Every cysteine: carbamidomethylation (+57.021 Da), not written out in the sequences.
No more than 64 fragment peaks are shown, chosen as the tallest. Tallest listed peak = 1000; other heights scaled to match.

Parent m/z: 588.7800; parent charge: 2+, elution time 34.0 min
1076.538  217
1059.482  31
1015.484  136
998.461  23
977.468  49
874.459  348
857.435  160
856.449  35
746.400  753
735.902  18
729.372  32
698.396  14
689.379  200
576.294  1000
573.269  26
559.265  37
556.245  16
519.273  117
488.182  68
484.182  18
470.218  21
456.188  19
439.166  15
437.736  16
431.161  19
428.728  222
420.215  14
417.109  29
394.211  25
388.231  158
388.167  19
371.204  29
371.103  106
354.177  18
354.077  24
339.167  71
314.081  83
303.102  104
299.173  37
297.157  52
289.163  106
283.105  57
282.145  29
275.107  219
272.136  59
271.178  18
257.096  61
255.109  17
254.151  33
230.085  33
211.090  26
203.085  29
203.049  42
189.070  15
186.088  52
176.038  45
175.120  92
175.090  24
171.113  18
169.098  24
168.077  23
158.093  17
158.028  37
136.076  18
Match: [Carbamyl]-VCQGIGMVNR (0.90)
Modifications: carbamylation on the N-terminus
Calculated mass: 1175.5539 Da
Matched intensity: 59%
Backbone bonds with an ion: 8 of 9
Source protein: Peptidyl-prolyl cis-trans isomerase-like 1 (PPIL1, Q9Y3C6)
Location: 132-141
Measured neutral mass: 1175.545 Da
Residues whose order the peaks leave open: V1-C2
Identified fragments:
m/z 158.093: y1-17
m/z 171.113: int. GI
m/z 175.120: y1
m/z 186.088: int. QG
m/z 189.070: int. GM
m/z 272.136: y2-17
m/z 289.163: y2
m/z 299.173: int. QGI
m/z 371.204: y3-17
m/z 388.231: y3
m/z 437.736: y8(2+)
m/z 519.273: y4
m/z 559.265: y5-17
m/z 576.294: y5
m/z 689.379: y6
m/z 729.372: y7-17
m/z 746.400: y7
m/z 857.435: y8-17
m/z 874.459: y8

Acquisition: The sample comes from Homo sapiens. Proteins were digested with trypsin. How were the ions fragmented? By HCD.